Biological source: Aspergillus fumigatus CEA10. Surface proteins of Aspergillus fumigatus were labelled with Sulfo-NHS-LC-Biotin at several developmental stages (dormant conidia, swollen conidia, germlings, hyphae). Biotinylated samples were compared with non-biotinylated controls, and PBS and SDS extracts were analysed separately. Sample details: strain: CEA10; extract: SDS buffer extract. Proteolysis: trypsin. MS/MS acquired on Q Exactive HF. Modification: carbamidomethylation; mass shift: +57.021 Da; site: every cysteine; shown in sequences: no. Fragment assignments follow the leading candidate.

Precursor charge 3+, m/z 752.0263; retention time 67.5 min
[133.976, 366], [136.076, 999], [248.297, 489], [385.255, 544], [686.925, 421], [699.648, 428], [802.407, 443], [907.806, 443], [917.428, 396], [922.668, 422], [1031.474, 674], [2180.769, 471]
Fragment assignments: imm. Y = 136.076 | y3 = 385.255 | y7 = 802.407 | y8 = 917.428 | y9 = 1031.474
Peptide: LNSISDMSYLVNDSSNEPLR
ID confidence: uncertain, 60%
Lower-ranked matches: n/a
Observed mass: 2253.057 Da